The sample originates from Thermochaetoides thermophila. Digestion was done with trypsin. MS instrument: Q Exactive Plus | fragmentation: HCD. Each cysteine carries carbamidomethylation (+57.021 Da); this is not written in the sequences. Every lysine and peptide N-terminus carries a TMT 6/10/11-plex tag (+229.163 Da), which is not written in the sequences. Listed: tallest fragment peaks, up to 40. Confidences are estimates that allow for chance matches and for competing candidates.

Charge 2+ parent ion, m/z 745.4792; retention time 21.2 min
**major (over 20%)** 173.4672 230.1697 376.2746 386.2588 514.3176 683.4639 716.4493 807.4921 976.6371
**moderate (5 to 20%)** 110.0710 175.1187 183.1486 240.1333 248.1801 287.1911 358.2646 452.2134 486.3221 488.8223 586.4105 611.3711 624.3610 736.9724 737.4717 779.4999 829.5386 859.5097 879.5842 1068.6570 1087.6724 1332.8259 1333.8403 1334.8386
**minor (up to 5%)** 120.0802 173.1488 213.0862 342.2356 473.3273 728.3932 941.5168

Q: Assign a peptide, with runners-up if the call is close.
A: GVQPPVPPLK
Assignment confidence: 99%
Could also be: none found

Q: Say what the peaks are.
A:
y1	376.2746
y3	586.4105
y4	683.4639
y6	879.5842
y7	976.6371
y7++	488.8223
b1	287.1911
b2	386.2588
b3	514.3176
b4	611.3711
b6	807.4921
y8-NH3	1087.6724
a2	358.2646
a3	486.3221
a6	779.4999
whole tag	230.1697

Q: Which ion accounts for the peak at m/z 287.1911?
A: The signal at m/z 287.1911 is annotated b1: the first residue (G), charge 1+.

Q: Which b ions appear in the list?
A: b1, b2, b3, b4 and b6.